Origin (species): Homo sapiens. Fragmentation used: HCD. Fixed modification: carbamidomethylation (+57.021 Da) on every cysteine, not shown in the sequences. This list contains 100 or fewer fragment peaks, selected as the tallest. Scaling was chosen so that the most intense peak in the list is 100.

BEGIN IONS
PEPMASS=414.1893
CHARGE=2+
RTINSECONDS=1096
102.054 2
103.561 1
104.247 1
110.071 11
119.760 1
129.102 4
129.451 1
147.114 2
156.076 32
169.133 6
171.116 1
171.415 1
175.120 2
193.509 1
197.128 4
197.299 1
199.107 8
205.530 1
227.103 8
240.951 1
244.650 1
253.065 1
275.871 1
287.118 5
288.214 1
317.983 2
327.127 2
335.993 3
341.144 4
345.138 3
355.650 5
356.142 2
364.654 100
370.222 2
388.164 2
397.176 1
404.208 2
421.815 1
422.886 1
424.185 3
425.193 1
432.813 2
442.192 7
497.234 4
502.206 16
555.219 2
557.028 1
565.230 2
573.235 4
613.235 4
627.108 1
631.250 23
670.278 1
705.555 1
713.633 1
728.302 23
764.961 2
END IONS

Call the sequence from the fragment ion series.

The precursor is at m/z 414.1893, its charge is 2+, and its neutral mass is 826.364 Da.

y ions read from the C-terminal end; the starting point is water plus a proton (19.018):
y1 156.076: +137.058 = H
y2 287.118: +131.042 = M
y3 388.164: +101.046 = T
y4 502.206: +114.042 = N
y5 631.250: +129.044 = E
y6 728.302: +97.052 = P
The last y ion falls 99.07 short of MH+, which corresponds to V

With a calculated mass of 826.364 Da, VPENTMH is the matched peptide.

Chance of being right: 99%
Assigned peaks: {"364.654": "y6++", "156.076": "y1", "631.250": "y5", "728.302": "y6", "502.206": "y4", "110.071": "imm. H", "227.103": "int PE", "199.107": "int PE-CO", "442.192": "int PENT", "169.133": "a2", "287.118": "y2", "355.650": "y6-H2O++", "613.235": "y5-H2O", "573.235": "int PENTM", "341.144": "int PEN", "197.128": "b2", "345.138": "int ENT", "388.164": "y3", "102.054": "imm. E", "327.127": "int ENT-H2O", "356.142": "y6-NH3++"}